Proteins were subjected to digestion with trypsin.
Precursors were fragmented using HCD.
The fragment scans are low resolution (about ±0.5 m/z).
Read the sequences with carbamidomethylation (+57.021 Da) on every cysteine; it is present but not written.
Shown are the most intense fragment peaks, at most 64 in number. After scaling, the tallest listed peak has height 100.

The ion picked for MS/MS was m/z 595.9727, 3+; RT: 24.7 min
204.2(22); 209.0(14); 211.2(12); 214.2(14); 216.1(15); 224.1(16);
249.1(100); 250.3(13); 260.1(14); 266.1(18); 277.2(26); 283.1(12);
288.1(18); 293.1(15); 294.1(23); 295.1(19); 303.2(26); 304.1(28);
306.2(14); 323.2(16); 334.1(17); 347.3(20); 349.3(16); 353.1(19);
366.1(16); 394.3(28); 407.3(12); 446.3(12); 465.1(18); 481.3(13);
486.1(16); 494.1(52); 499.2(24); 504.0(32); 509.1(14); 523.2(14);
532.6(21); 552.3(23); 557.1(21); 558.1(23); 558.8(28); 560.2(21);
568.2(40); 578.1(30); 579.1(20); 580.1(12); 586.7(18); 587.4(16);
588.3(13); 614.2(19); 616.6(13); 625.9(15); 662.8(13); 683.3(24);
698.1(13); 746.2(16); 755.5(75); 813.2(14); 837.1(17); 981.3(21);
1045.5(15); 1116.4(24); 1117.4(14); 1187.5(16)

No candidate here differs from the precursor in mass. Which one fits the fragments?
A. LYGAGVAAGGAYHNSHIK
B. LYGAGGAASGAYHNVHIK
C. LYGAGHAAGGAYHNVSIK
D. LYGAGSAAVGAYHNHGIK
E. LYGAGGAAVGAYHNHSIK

LYGAGHAAGGAYHNVSIK, candidate C. Match counts for b and y ions: 7 for A, 10 for B, 17 for C, 9 for D and 7 for E.

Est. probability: 99%
Peak identities: {"249.1": "a2", "260.1": "y2", "277.2": "b2", "306.2": "a3", "334.1": "b3", "347.3": "y3", "349.3": "y6^2 or y10^3", "446.3": "y4", "504.0": "y16^3", "523.2": "y10^2", "558.8": "y11^2", "560.2": "y5", "614.2": "b13^2", "662.8": "y13^2", "755.5": "y16^2", "837.1": "y17^2", "1045.5": "y10", "1116.4": "y11", "1117.4": "y11 M+1", "1187.5": "y12"}